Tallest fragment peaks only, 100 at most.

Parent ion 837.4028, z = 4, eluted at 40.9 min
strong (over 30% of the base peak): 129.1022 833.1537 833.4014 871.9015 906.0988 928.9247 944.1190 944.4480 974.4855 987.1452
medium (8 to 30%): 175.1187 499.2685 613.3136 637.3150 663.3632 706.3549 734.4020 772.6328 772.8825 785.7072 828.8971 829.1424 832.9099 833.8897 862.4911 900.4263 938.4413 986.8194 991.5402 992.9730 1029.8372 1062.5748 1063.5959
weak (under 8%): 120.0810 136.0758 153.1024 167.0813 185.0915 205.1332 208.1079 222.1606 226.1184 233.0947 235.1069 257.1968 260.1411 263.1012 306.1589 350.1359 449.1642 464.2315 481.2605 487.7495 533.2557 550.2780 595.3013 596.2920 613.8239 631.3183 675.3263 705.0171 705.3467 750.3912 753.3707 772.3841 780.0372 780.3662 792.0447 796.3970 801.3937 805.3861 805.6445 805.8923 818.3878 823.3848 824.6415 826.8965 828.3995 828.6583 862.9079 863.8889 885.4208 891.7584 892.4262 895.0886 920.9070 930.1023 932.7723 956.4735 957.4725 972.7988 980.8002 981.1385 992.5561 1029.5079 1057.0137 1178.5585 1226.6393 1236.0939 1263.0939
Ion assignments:
175.12  y1 +R
306.16  y2 +M
550.28  y4 +PF
637.32  y5 +S
750.39  y6 +I
974.49  y8 +HS
487.75  y8++
826.90  y13++
796.40  y19+++
906.10  y22+++ +PMT
944.12  y23+++ +N
986.82  y24+++ +K
1029.51  y25+++ +K
772.38  y25++++
631.32  b5
753.37  b18+++
533.26  y4-NH3
956.47  y8-H2O
957.47  y8-NH3
818.39  y13-NH3++
1236.09  y20-NH3++
499.27  b4-H2O
613.31  b5-H2O
1178.56  b19-NH3++
233.09  a2
832.91  precursor-H2O++++
833.15  precursor-NH3++++
120.08  imm F
136.08  imm Y
772.63  y25++++ M+1
772.88  y25++++ M+2
833.40  precursor-NH3++++ M+1
944.45  y23+++ M+1
987.15  y24+++ M+1
1029.84  y25+++ M+1
Top candidate: EMKKNPMTNYTTVRREFMDHSISPFMR - 99%
Calculated mass: 3345.5879 Da; Intensity explained: 55%

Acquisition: Organism of origin: Homo sapiens. Protein digestion was performed with trypsin. Acquired with HCD fragmentation.